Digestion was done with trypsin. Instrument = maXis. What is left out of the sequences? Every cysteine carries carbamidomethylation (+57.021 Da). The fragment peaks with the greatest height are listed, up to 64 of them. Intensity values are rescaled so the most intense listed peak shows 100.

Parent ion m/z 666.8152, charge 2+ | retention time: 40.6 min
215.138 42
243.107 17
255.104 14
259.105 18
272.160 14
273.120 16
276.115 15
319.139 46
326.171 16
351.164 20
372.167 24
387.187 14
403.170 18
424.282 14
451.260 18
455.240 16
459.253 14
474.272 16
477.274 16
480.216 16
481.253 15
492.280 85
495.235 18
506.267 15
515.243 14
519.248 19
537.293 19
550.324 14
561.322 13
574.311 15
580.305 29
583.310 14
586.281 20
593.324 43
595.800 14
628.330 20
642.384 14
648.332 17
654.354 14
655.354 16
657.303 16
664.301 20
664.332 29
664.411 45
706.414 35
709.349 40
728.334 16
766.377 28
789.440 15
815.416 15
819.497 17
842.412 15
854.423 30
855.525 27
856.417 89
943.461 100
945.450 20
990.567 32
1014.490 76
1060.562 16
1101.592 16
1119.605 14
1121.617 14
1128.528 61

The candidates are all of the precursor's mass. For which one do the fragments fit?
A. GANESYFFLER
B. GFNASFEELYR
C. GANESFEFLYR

Answer B: GFNASFEELYR.

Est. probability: 0.99
Peak assignments:
273.120: int NAS
319.139: b3
372.167: b4-H2O
451.260: y3
580.305: y4
709.349: y5
856.417: y6
1014.490: y8
1128.528: y9